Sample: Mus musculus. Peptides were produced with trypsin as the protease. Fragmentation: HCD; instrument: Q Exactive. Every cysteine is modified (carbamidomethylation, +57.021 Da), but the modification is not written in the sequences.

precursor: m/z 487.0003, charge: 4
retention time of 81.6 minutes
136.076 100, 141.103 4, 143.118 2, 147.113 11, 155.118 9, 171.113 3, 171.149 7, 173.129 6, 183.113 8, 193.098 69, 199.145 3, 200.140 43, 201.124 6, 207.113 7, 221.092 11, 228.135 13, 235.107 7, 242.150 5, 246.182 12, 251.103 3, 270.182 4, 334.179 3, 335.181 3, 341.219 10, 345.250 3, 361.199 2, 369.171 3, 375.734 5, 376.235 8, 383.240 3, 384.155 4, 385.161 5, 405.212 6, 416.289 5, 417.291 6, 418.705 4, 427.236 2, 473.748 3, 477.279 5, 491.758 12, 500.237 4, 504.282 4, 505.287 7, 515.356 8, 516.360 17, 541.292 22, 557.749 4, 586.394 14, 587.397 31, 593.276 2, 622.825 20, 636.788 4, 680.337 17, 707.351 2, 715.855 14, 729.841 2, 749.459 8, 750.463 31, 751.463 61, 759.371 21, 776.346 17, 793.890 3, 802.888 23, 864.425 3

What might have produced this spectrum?
* NILSSADYVERGQEHVK | 99%

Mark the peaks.
ion	m/z
imm(Y)	136.076
y1	147.113
int. LS-CO	173.129
int. LS-H2O	183.113
a2	200.140
int. LS	201.124
b2	228.135
y2	246.182
b3	341.219
y9+++	361.199
y3	383.240
y7++	427.236
y8++	491.758
y9++	541.292
y10++	622.825
y11++	680.337
y12++	715.855
y13++	759.371
y14-H2O++	793.890
y14++	802.888

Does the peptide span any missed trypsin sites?
1, namely after R11.

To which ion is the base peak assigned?
mz=136.076; ion=imm(Y); description=the immonium ion of tyrosine

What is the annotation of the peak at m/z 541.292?
That peak, m/z 541.292, is y9++: the last 9 residues (VERGQEHVK), charge 2+.